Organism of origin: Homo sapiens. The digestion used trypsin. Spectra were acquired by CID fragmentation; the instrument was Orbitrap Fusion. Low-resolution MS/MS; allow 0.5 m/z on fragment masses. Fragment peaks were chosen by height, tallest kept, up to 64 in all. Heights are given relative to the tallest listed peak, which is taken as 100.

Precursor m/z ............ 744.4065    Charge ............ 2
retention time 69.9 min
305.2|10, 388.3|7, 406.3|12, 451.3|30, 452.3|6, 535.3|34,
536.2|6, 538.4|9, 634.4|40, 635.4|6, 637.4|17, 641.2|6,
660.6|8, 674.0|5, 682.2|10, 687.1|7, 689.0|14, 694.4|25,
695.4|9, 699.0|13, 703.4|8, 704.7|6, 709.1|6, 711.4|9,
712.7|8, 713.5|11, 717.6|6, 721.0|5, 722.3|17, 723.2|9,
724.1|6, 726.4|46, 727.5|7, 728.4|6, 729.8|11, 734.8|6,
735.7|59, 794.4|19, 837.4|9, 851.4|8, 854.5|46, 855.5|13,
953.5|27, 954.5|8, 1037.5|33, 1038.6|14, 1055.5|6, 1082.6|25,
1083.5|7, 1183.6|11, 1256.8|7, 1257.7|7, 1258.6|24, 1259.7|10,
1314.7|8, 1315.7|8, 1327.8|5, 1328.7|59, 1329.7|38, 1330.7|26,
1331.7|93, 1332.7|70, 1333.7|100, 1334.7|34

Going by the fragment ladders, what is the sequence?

Precursor neutral mass is 1486.798 Da (m/z 744.4065, charge state 2+).

Starting from water plus a proton (19.018), the y series reads from the C-terminus:
y1 451.3: +432.3 = K(+304.21)
y? 637.4: +186.1 = maybe W, or A + D, or E + G, or S + V; order not shown
y? 694.4: +57.0 = G
y? 854.5: +160.1 = C(+57.02)
y? 953.5: +99.0 = V
y? 1082.6: +129.1 = E
Intact peptide (MH+) less the final y ion: 405.2 = T with the terminal +304.21

b ions read from the N-terminal end; the starting point is a proton (1.007):
b1 406.3: +405.3 = T with the terminal +304.21
b2 535.3: +129.0 = E
b3 634.4: +99.1 = V
b4 794.4: +160.0 = C(+57.02)
b5 851.4: +57.0 = G
b? 1037.5: +186.1 = maybe W, or A + D, or E + G, or S + V; order not shown
From the final b ion to the full peptide (MH+, water subtracted): 432.3 = K(+304.21)

From these steps alone: [TMTpro]-TEVC[Carbamidomethyl]G[186.1]K[TMTpro].

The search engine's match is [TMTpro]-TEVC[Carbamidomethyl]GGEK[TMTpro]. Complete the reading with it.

186.1 Da is GE, whose residues add up to 186.064.
The whole peptide comes to 1486.795 Da, against 1486.798 measured.

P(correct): 99%
Labelled peaks: b1 at 406.3; y1 at 451.3; y1 M+1 at 452.3; b2 at 535.3; b2 M+1 at 536.2; b3 at 634.4; b3 M+1 at 635.4; y3 at 637.4; y4 at 694.4; y4 M+1 at 695.4; prec-H2O++ at 735.7; b4 at 794.4; y5-NH3 at 837.4; b5 at 851.4; y5 at 854.5; y5 M+1 at 855.5; y6 at 953.5; y6 M+1 at 954.5; b7 at 1037.5; b7 M+1 at 1038.6; y7 at 1082.6; y7 M+1 at 1083.5